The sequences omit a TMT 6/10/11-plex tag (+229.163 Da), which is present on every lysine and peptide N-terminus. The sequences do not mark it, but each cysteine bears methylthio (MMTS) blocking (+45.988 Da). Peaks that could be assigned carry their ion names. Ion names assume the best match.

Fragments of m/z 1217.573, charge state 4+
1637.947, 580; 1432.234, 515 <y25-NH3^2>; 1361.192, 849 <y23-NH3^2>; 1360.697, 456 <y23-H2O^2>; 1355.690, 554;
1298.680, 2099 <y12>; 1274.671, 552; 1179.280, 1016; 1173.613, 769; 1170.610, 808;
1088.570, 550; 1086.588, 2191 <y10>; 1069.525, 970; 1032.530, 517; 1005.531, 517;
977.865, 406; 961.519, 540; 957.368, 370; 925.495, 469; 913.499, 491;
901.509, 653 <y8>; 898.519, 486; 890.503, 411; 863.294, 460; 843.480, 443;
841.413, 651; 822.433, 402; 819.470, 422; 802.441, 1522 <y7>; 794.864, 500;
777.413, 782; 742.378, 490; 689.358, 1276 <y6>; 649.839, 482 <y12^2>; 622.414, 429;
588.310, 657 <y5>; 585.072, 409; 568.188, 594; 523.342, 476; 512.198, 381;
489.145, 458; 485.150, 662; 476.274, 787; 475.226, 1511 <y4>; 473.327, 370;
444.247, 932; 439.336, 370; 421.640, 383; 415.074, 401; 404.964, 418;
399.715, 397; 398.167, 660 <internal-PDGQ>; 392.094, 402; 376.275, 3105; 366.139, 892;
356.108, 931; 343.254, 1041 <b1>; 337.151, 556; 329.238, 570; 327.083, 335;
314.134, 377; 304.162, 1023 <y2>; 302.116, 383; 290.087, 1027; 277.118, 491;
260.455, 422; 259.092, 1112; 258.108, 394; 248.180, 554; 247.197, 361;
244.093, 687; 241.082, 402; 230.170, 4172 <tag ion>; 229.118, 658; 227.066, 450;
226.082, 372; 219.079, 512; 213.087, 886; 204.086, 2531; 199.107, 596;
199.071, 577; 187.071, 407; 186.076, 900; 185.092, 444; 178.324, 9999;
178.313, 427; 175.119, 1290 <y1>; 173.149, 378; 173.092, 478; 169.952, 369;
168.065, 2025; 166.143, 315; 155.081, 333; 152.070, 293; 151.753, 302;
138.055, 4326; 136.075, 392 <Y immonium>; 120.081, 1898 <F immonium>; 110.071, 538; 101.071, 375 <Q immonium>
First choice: LCY(+79.97)VALDFEQEM(+15.99)ATAASSSSLEKSYELPDGQVITIGNER picked at isotope +2
Chance of being right: 0.45
Other possibilities: LCY(+79.97)VALDFEQ(+0.98)EM(+15.99)ATAASSSSLEKSYELPDGQVITIGNER picked at isotope +1 0.15; other 0.40
The 1 Da shift has two readings: isotope or deamidation.

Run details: Biological source: Mus musculus. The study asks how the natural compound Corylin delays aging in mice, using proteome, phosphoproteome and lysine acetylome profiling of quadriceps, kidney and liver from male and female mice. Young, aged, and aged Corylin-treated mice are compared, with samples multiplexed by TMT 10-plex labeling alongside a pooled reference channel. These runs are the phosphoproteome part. Sample details: strain: C57BL/6J; material: quadriceps muscle; extract: TiO2 phosphopeptide enrichment (acetyl-lysine flow-through); sex: female; mixed groups: young, aged, aged + Corylin, pooled reference. Proteolysis was carried out with trypsin. Spectra from Orbitrap Fusion Lumos.